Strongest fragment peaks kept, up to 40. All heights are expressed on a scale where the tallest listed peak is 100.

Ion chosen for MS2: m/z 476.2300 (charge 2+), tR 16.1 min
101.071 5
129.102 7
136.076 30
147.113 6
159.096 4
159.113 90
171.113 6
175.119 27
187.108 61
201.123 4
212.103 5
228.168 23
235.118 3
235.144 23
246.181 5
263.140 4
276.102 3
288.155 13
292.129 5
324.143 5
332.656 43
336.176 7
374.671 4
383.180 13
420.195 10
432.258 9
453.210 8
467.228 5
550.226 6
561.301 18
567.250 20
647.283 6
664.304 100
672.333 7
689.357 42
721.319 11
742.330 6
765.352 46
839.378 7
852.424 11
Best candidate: SVTPNYDR
Conf.: 99%
Mods: none
Molecular formula: C40H62N12O15
Monoisotopic mass: 950.4458 Da
Precursor mass error: -0.3 ppm
Intensity explained: 68%
Bond coverage: 5 of 7
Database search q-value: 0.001
Precursor neutral mass: 950.445 Da
Peaks accounted for:
101.071 5 unknown
129.102 7 unknown
136.076 30 imm Y
147.113 6 unknown
159.096 4 unknown
159.113 90 a2
171.113 6 unknown
175.119 27 y1
187.108 61 b2
201.123 4 internal-VT
212.103 5 internal-PN
228.168 23 unknown
235.118 3 unknown
235.144 23 unknown
246.181 5 unknown
263.140 4 unknown
276.102 3 unknown
288.155 13 b3
292.129 5 unknown
324.143 5 y5-17^2
332.656 43 y5^2
336.176 7 unknown
374.671 4 unknown
383.180 13 y6^2
420.195 10 unknown
432.258 9 unknown
453.210 8 y3
467.228 5 p-18^2
550.226 6 y4-17
561.301 18 unknown
567.250 20 y4
647.283 6 y5-17
664.304 100 y5
672.333 7 unknown
689.357 42 unknown
721.319 11 unknown
742.330 6 unknown
765.352 46 y6
839.378 7 unknown
852.424 11 unknown

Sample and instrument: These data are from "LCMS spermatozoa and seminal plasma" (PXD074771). This one is from Equus caballus. Conditions of this sample: material: spermatozoa (semen pellet). Enzymatic digestion was performed using trypsin. Fragmentation was carried out by HCD, with Q Exactive HF as the instrument.